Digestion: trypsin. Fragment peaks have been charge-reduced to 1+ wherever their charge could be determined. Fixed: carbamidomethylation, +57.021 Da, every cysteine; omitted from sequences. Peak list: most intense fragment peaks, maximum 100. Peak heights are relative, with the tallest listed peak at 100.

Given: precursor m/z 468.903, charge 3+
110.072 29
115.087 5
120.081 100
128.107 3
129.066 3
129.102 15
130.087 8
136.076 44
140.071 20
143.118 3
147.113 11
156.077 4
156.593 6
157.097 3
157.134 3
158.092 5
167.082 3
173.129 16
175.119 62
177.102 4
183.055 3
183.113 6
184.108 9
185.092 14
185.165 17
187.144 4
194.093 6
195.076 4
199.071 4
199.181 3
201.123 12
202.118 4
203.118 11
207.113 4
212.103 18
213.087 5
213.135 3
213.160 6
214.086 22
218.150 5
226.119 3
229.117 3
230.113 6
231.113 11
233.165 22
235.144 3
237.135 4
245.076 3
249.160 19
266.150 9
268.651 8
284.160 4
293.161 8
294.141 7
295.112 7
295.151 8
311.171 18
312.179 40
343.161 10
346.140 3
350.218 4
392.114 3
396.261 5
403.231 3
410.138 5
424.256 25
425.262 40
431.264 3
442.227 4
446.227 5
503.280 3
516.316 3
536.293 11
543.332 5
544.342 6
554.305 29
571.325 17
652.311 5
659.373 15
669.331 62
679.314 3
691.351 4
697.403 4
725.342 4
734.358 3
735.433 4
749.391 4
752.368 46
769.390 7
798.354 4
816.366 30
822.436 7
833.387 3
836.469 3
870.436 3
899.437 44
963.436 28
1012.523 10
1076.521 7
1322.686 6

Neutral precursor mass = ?
Neutral mass: 1403.687 Da; formula: (m/z − 1.00728) × 3.

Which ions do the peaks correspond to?
Imm-H 110.072, Imm-F 120.081, y2++ 156.593, y1-NH3 158.092, int. TV-CO 173.129, y1 175.119, int. TV-H2O 183.113, int. VL-CO 185.165, int. TV 201.123, a2 202.118, b2-H2O 212.103, b2-NH3 213.087, y3++ 213.135, int. VL 213.160, b2 230.113, int. DE 245.076, y4-H2O++ 268.651, int. FM(ox) 295.112, y2-NH3 295.151, b3-H2O 311.171, y2 312.179, int. M(ox)DE 392.114, int. FM(ox)D 410.138, b4-H2O 424.256, y3 425.262, y4-H2O 536.293, y4 554.305, b5-H2O 571.325, y5-NH3 652.311, y5 669.331, y6-CH4SO 752.368, y6-H2O 798.354, y6 816.366, b7-H2O 833.387, y7-CH4SO 899.437, y7 963.436, y8-CH4SO 1012.523, y8 1076.521

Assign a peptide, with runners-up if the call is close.
QTVLFM(ox)DEIHR (confident, 99%)

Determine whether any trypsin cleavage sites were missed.
None.

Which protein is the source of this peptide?
ATPase WRNIP1 (LOC118273741, A0A9R0DB37, Spodoptera frugiperda), residues 203 to 213; the same sequence is also encoded elsewhere (other genes: 1).

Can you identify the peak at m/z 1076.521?
It is y8 at m/z 1076.521: the last 8 residues (LFMDEIHR), charge 1+.

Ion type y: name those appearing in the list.
y1, y2, y3, y4, y5, y6, y7 and y8.